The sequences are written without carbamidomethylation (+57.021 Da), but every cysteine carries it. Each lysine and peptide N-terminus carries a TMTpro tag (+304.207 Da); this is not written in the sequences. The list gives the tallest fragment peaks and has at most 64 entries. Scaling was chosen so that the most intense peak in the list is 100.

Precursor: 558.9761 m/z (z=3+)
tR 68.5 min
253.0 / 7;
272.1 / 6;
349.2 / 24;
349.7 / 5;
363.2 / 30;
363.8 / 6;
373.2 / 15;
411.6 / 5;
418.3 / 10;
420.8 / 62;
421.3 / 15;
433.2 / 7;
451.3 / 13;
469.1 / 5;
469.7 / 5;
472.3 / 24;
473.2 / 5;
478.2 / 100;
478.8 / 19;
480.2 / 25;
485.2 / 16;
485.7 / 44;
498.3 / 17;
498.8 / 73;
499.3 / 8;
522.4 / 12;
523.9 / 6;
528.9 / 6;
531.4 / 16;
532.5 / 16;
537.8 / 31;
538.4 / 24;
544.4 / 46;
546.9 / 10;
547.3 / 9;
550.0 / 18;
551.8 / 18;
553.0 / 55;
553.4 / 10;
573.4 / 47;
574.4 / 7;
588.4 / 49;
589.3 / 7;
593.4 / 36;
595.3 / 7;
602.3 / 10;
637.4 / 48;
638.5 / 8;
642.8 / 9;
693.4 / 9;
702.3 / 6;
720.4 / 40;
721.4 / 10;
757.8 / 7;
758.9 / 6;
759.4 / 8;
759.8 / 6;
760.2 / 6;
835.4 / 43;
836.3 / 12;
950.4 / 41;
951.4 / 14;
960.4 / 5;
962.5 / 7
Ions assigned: 272.1 (y2), 363.2 (b4²⁺ or y9³⁺), 373.2 (y3), 418.3 (b1 or y7²⁺), 420.8 (b5²⁺), 472.3 (y4), 473.2 (y4 13C), 478.2 (b6²⁺), 531.4 (b2), 544.4 (y9²⁺), 551.8 (b7²⁺), 553.0 (precursor-H2O³⁺), 573.4 (y5), 574.4 (y5 13C), 588.4 (b3), 589.3 (b3 13C), 593.4 (b8-H2O²⁺), 602.3 (b8²⁺), 642.8 (b9-H2O²⁺), 693.4 (b10-H2O²⁺), 720.4 (y6), 721.4 (y6 13C), 835.4 (y7), 836.3 (y7 13C), 950.4 (y8), 951.4 (y8 13C)
Top candidate: LLGHDDFTVTPR (confidence 99%)
Elemental formula: C69[13C]7H120N18[15N]2O22
Theoretical neutral mass: 1673.9062 Da
Intensity explained: 57%
Backbone bonds with an ion: 9 of 11
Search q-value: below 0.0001
Source protein: Glycerol-3-phosphate dehydrogenase (KY5_7304, A0A291QL83)
Taxon: Streptomyces formicae
Precursor neutral mass: 1673.906 Da
Residues the ladder does not order: L1-L2, P11-R12

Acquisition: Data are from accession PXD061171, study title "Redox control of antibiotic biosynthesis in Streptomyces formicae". The sample was prepared from Streptomyces formicae. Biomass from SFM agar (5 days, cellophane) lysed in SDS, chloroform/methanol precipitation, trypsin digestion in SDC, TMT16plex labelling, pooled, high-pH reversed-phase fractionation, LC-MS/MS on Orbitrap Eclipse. The proteins had been digested by trypsin. These are CID spectra acquired on Orbitrap Eclipse. The fragment scans are low resolution (about ±0.5 m/z).